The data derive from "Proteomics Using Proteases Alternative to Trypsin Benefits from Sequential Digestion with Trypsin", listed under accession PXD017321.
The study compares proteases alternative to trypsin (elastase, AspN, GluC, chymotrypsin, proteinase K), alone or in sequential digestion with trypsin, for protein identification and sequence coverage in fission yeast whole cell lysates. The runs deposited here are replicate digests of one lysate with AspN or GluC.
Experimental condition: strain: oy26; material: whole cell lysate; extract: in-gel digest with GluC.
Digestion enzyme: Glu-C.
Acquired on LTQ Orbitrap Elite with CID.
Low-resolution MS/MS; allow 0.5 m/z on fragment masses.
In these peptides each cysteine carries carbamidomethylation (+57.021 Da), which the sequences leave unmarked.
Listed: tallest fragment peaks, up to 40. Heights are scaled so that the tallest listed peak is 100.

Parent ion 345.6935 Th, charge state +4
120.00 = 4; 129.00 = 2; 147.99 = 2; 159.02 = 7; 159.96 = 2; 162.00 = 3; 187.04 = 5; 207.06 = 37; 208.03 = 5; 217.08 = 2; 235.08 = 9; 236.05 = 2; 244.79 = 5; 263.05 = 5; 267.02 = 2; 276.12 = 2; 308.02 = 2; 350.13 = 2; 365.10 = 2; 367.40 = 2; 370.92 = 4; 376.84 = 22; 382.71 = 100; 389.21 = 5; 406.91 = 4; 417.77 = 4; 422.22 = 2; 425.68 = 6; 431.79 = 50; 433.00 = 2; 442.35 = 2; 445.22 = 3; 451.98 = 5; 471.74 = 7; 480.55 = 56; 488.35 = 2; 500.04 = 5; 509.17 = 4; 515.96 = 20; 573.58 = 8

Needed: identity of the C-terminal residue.
Glutamate (E).

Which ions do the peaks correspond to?
389.21: y3 +IKE | 488.35: y4 +V | 451.98: y8(2+) | 480.55: y9(2+) +G | 515.96: y10(2+) +A | 573.58: y11(2+) +D | 431.79: y12(3+) +F | 235.08: b2 +SF | 376.84: y11-H2O(3+) | 207.06: a2 | 382.71: b8(2+) or y11(3+) | 120.00: Imm-F

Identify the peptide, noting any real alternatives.
SFDAGSKAKVIKE, 0.99

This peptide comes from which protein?
Large ribosomal subunit protein bL12m (mrpl12, Q9USJ9), residues 112 to 124.

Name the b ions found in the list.
b2.